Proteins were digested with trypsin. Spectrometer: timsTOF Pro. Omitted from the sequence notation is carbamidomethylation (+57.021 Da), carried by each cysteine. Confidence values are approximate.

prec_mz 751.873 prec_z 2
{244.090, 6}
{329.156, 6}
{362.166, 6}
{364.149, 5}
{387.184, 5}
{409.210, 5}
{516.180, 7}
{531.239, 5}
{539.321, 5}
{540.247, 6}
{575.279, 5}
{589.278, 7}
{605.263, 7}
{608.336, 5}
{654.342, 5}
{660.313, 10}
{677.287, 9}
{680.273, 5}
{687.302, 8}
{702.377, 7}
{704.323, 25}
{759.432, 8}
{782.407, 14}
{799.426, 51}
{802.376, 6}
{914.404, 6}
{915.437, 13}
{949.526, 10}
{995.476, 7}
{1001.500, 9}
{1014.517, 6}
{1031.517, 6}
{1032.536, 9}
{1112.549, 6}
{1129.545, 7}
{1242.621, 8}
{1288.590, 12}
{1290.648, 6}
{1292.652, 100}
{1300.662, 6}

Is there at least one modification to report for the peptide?
No, none to report.

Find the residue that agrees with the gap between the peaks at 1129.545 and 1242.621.
Gap 113.076: leucine or isoleucine (L/I), residue mass 113.084.

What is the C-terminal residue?
Q, glutamine.

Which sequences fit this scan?
1. VFDVNEPLSQINQ	99%

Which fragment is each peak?
y7 (799.426) | b6 (704.323) | y7-NH3 (782.407) | b9 (1001.500) | b11 (1242.621) | b6-NH3 (687.302) | b10 (1129.545) | y6 (702.377) | b3 (362.166) | y2-NH3 (244.090) | b5 (575.279)

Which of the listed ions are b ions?
b3, b5, b6, b9, b10 and b11.

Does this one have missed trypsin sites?
No.